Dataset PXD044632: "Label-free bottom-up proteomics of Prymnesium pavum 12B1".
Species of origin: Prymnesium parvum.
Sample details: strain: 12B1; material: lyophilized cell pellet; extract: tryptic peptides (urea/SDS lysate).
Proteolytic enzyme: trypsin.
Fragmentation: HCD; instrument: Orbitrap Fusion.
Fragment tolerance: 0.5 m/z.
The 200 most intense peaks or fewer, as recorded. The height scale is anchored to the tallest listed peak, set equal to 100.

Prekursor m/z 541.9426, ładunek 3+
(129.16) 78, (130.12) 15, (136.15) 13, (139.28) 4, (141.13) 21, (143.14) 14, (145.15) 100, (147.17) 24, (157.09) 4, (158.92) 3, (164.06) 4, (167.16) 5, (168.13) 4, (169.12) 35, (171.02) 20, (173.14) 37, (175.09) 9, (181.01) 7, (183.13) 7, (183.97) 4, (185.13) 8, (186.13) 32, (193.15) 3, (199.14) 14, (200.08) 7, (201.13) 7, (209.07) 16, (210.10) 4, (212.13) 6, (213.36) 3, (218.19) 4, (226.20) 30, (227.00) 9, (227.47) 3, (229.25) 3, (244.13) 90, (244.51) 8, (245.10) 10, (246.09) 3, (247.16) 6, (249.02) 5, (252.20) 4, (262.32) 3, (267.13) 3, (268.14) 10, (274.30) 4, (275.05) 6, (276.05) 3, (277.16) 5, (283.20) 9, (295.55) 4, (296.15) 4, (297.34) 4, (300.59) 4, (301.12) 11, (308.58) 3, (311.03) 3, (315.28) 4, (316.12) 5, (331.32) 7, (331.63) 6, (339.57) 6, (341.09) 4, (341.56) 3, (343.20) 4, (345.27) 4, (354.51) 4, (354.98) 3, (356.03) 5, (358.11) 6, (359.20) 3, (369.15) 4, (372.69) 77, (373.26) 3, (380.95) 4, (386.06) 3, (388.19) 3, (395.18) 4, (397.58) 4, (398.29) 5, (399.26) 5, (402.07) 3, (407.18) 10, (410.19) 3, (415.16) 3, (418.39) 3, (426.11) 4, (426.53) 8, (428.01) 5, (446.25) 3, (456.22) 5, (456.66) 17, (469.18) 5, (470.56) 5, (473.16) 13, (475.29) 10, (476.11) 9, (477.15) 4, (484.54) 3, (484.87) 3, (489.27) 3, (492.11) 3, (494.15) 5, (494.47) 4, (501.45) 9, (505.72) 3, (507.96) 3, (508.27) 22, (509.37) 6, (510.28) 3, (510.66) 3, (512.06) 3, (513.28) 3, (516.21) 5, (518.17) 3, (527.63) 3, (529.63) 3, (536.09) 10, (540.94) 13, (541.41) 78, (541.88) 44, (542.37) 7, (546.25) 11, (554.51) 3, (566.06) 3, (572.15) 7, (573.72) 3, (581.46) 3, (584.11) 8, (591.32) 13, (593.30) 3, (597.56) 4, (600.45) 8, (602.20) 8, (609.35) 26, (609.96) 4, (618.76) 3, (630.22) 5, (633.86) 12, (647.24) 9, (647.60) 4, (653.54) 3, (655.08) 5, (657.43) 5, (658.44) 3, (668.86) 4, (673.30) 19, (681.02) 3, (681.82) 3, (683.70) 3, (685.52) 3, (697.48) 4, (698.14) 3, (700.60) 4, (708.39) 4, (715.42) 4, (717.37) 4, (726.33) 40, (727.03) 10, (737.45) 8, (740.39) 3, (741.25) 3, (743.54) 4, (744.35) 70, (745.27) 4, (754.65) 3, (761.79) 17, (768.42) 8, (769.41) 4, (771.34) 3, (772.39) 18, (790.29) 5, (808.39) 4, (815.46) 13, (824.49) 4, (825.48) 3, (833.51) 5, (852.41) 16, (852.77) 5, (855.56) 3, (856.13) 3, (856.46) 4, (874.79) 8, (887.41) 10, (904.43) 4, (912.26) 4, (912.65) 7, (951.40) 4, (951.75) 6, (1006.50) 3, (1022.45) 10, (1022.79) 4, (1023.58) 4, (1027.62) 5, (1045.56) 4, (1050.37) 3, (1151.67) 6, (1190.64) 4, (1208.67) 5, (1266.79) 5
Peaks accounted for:
147.17 y_1
244.13 y_2
407.18 y_3
508.27 y_4
609.35 y_5
737.45 y_6
852.41 y_7
1022.45 y_9
1151.67 y_10
633.86 y_11^2+
726.33 y_13^2+
761.79 y_14^2+
173.14 b_2
473.16 b_5
602.20 b_6
673.30 b_7
772.39 b_8
887.41 b_9
129.16 y_1-H2O
226.20 y_2-H2O
591.32 y_5-H2O
600.45 b_12-H2O^2+
145.15 a_2
536.09 parent-H2O^3+
136.15 immonium Y
509.37 y_4 isotope
Match: TAGKDEAVDKTTYPK
Confidence: 99%
PTMs: none | Molecular formula: C70H114N18O26 | Error: -5.7 ppm | Matched intensity: 35% | Protein match: Geranylgeranyl diphosphate synthase (AB1Y20_020703, A0AB34JU98) | Species: Prymnesium parvum | Observed mass: 1622.806 Da | Order taken from the database: G3-K4